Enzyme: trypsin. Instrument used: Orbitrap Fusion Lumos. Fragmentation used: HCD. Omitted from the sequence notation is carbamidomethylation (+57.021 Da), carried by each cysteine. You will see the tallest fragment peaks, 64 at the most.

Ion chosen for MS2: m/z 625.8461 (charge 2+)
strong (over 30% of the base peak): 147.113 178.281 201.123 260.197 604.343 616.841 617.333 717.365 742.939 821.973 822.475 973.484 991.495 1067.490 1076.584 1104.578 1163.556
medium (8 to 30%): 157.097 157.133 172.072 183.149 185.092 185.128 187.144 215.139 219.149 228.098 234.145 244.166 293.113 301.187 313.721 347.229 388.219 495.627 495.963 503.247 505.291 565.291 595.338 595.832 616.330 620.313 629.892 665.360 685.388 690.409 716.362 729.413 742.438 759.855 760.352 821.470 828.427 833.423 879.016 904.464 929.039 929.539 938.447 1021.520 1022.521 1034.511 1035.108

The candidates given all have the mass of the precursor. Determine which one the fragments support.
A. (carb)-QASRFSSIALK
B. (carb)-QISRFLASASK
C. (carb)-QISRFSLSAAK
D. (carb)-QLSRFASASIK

D

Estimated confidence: fairly high, 85%
Annotated peaks:
147.113 → y1 +K
260.197 → y2 +I
347.229 → y3 +S
172.072 → b1 +(carb)-Q
833.423 → b7
904.464 → b8 +A
991.495 → b9 +S
1104.578 → b10 +I
973.484 → b9-18
1076.584 → a10
616.841 → parent-18^2
617.333 → parent-17^2